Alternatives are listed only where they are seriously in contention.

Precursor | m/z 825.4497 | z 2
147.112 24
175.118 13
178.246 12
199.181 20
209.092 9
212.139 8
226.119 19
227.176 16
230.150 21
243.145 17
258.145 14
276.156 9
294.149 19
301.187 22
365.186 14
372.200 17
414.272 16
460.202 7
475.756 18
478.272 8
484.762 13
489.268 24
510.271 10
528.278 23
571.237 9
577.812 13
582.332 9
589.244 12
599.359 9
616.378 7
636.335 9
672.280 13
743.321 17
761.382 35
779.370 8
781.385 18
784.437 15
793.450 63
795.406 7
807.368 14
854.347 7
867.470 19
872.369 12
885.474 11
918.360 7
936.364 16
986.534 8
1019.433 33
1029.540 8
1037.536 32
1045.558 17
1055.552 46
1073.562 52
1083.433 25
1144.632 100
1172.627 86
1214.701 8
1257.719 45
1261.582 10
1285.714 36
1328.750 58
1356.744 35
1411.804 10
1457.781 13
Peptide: SQRPITTTTSVLAM[Oxidation]K - secure
Mass error: +1.8 ppm
Cleavages seen: 10 of 14
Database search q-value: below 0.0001
Observed mass: 1648.885 Da
Stretches of unproven order: S1-R3, P4-I5
Fragment ions:
147.112  y1
230.150  y2-CH4SO
294.149  y2
301.187  y3-CH4SO
365.186  y3
372.200  b3
414.272  y4-CH4SO
475.756  y9-NH3++
478.272  y4
484.762  b9-H2O++
528.278  b10-H2O++
577.812  b11-H2O++
582.332  b5
784.437  b7
793.450  p-CH4SO++
867.470  b8-H2O
885.474  b8
986.534  b9
1055.552  b10-H2O
1073.562  b10
1144.632  a11
1172.627  b11
1214.701  y12-CH4SO
1257.719  a12
1285.714  b12
1328.750  a13
1356.744  b13

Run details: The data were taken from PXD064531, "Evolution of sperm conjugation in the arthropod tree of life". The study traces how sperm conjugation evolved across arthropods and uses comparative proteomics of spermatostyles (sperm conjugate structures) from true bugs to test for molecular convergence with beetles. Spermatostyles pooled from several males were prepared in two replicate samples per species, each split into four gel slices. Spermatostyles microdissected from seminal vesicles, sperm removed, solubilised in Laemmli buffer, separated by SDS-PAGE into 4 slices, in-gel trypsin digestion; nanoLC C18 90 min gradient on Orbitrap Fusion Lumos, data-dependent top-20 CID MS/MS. Experimental condition: organism: Cuerna striata; material: spermatostyles (pooled from several males); extract: SDS-PAGE gel slice, in-gel tryptic digest; fraction: gel slice 4. The enzyme used for digestion was trypsin. Run on Orbitrap Fusion Lumos.